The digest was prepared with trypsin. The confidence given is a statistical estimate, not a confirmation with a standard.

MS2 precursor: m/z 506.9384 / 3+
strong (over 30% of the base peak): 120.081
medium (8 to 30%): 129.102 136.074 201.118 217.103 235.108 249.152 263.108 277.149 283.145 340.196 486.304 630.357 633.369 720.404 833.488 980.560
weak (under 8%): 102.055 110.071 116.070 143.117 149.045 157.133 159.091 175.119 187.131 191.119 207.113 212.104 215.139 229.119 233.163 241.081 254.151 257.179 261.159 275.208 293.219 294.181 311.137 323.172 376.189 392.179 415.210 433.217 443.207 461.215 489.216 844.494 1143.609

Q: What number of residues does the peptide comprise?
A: Residues: 12.

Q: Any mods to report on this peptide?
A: Negative.

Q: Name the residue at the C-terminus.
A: That is lysine (K).

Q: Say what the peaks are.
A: y2 +KK 275.208; y4 +PN 486.304; y5 +F 633.369; y6 +S 720.404; y7 +L 833.488; y8 +F 980.560; y9 +Y 1143.609; b3 +FDL 376.189; y1-H2O 129.102; a2 235.108; internal-PN 212.104; internal-DL 229.119; internal-FL-CO 233.163; internal-FL 261.159; internal-YF-CO 283.145; internal-YF 311.137; internal-PNK 340.196; internal-DLY 392.179; immonium F 120.081; immonium Y 136.074

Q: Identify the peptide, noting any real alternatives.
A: FDLYFLSFPNKK
Confidence in the match: 99%

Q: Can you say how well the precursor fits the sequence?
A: The computed m/z is 506.9379; the error is therefore +1.0 ppm.